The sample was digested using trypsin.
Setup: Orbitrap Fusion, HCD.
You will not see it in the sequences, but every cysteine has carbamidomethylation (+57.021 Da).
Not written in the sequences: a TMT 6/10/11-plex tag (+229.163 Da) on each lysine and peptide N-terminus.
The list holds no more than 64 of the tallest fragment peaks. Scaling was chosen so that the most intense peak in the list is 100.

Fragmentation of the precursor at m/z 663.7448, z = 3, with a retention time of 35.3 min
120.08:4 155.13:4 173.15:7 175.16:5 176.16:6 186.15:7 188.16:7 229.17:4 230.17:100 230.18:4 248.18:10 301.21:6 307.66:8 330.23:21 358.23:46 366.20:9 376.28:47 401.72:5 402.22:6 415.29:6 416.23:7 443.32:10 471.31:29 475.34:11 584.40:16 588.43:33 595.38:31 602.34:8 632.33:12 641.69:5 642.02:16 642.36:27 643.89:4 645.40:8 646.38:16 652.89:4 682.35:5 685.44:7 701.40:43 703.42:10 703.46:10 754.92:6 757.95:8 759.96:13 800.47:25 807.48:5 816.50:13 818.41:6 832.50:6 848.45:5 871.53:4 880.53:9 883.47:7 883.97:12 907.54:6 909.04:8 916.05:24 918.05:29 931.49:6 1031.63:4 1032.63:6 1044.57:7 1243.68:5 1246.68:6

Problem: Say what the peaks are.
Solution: 376.28: y1 +K, 475.34: y2 +V, 588.43: y3 +L, 703.46: y4 +D, 832.50: y5 +E, 595.38: y6²⁺ +K, 652.89: y7²⁺ +D, 703.42: y8²⁺ +T, 759.96: y9²⁺ +I, 816.50: y10²⁺ +I, 358.23: b1 +Q, 471.31: b2 +I, 584.40: b3 +I, 685.44: b4 +T, 800.47: b5 +D, 643.89: b7²⁺ +KE, 701.40: b8²⁺ +D, 757.95: b9²⁺ +L, 807.48: b10²⁺ +V, 330.23: a1, 443.32: a2, 602.34: DKE internal, 230.17: tag ion

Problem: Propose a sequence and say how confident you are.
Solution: QIITDKEDLVK (near certain, 99%)

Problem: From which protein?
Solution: Vacuolar protein sorting-associated protein 37A (Vps37a, A6JPV3), residues 265 to 275 (not unique: other genes encoding it, 1).